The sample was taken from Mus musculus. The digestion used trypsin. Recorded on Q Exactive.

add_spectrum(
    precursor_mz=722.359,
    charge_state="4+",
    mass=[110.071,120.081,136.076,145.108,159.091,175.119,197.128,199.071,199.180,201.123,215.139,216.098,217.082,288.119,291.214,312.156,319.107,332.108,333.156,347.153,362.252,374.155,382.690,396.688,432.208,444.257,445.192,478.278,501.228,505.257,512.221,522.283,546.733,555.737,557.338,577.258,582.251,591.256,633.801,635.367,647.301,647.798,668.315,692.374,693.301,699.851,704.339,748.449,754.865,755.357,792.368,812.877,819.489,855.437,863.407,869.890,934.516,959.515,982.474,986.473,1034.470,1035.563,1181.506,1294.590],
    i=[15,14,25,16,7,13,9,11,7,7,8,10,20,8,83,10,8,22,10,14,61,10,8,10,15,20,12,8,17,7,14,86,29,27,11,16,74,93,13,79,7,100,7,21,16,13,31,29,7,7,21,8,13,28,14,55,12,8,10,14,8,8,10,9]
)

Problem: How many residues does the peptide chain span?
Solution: Peptide length = 23 residues.

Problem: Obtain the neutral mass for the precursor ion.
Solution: 2885.407 Da, calculated as (m/z − 1.00728) × 4.

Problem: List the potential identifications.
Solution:
1. (+144.10)-NHC(+57.02)HVAC(+57.02)SALITDDLTDAILC(+57.02)AK(+144.10), 99%

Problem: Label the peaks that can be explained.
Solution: 110.071: H immonium, 145.108: intact tag, 197.128: int(IT-H2O), 199.071: int(TD-H2O), 215.139: int(IT), 217.082: int(TD), 288.119: int(TDA), 291.214: y1, 319.107: int(AC(+57.02)S), 332.108: int(TDD), 347.153: b4²⁺, 362.252: y2, 396.688: b5²⁺, 432.208: b6²⁺, 445.192: int(ITDD), 505.257: y3-NH3, 512.221: b7²⁺, 522.283: y3, 546.733: b8-H2O²⁺, 555.737: b8²⁺, 582.251: b9-H2O²⁺, 591.256: b9²⁺, 635.367: y4, 647.798: b10²⁺, 693.301: b4, 704.339: b11²⁺, 748.449: y5, 754.865: b12²⁺, 792.368: b5, 819.489: y6, 863.407: b6, 869.890: b14²⁺, 934.516: y7, 1034.470: b17²⁺, 1035.563: y8, 1181.506: b9, 1294.590: b10

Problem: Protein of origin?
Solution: Lysozyme-like protein 1 (Lyzl1, Q9CPX3), residues 92 to 114.

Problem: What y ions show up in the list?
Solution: y1, y2, y3, y4, y5, y6, y7 and y8.

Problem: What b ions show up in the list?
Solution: b4, b5, b6, b7, b8, b9, b10, b11, b12, b14 and b17.